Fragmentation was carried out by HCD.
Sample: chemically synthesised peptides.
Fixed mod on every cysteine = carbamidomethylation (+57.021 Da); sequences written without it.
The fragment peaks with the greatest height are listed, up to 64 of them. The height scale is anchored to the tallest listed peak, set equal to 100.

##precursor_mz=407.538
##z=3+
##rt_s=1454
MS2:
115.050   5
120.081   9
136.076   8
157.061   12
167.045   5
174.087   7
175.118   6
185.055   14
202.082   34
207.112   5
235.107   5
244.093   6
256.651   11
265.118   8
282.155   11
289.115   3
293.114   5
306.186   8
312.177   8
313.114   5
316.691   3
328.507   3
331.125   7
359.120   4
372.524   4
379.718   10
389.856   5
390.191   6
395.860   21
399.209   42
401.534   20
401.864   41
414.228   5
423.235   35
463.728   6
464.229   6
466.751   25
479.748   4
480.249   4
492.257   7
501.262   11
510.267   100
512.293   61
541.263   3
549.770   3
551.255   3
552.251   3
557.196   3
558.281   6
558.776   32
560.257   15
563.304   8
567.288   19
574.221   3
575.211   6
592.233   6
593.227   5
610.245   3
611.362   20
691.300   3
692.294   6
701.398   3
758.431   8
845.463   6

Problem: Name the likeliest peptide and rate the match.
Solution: SNSSSFVLSHR
Probability correct: 99%

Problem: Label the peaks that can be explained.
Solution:
m/z 120.081: immonium F
m/z 174.087: a_2
m/z 175.118: y_1
m/z 185.055: b_2-NH3
m/z 202.082: b_2
m/z 207.112: internal-SF-CO
m/z 235.107: internal-SF
m/z 256.651: y_4 2+
m/z 289.115: b_3
m/z 306.186: y_5 2+
m/z 312.177: y_2
m/z 359.120: b_4-NH3
m/z 379.718: y_6 2+
m/z 399.209: y_3
m/z 401.534: parent-H2O 3+
m/z 401.864: parent-NH3 3+
m/z 414.228: y_7-H2O 2+
m/z 423.235: y_7 2+
m/z 466.751: y_8 2+
m/z 501.262: y_9-H2O 2+
m/z 510.267: y_9 2+
m/z 512.293: y_4
m/z 558.281: y_10-H2O 2+
m/z 558.776: y_10-NH3 2+
m/z 567.288: y_10 2+
m/z 592.233: b_6-H2O
m/z 610.245: b_6
m/z 611.362: y_5
m/z 691.300: b_7-H2O
m/z 692.294: b_7-NH3
m/z 758.431: y_6
m/z 845.463: y_7

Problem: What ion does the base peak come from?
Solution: m/z 510.267 is identified as y_9 2+, representing the last 9 residues (SSSFVLSHR), charge 2+.

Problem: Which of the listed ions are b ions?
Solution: b2, b3 and b6.

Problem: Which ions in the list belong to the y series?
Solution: y1, y2, y3, y4, y5, y6, y7, y8, y9 and y10.